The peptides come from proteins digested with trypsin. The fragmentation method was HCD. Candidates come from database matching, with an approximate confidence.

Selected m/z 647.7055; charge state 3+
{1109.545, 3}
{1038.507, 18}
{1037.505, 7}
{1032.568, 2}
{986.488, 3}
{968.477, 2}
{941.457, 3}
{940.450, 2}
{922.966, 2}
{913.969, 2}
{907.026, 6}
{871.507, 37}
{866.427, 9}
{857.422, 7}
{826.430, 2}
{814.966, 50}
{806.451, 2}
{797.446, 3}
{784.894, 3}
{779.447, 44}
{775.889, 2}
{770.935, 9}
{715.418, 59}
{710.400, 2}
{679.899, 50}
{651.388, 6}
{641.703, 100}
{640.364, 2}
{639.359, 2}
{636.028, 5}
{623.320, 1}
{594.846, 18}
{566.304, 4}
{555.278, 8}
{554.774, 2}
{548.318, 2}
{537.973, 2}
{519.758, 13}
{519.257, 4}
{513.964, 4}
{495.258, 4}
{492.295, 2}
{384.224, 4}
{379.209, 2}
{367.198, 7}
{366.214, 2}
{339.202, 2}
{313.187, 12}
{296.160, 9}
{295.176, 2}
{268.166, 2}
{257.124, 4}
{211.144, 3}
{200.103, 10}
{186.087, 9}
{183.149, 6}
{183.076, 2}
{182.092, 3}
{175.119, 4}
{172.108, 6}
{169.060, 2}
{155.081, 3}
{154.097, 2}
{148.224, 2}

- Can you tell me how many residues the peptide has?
  19 amino acid residues.

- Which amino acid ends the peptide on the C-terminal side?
  Arginine, written R.

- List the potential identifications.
  - QALAQAGLGGLSVARPYIR	confident

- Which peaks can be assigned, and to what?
  172.108 a2 | 175.119 y1 | 182.092 b2-18 | 183.076 b2-17 | 200.103 b2 | 257.124 QAG internal | 295.176 b3-18 | 296.160 b3-17 | 313.187 b3 | 366.214 b4-18 | 367.198 b4-17 | 384.224 b4 | 495.258 b5-17 | 548.318 y4 | 594.846 y11(2+) | 623.320 b7-17 | 641.703 parent-18(3+) | 651.388 y12(2+) | 679.899 y13(2+) | 715.418 y14(2+) | 770.935 y15-17(2+) | 779.447 y15(2+) | 806.451 y16-17(2+) | 814.966 y16(2+) | 871.507 y17(2+) | 907.026 y18(2+)

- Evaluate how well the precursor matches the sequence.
  Since the calculated m/z is 647.7058, the error works out to -0.5 ppm.

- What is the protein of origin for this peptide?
  MutS domain V-domain containing protein (AAT19DRAFT_14548, A0A2T0A858, Rhodotorula toruloides), residues 466 to 484 (shared; other genes: 1).

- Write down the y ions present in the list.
  y1, y4, y11, y12, y13, y14, y15, y16, y17 and y18.

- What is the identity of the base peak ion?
  m/z 641.703 = parent-18(3+); the whole peptide after loss of water.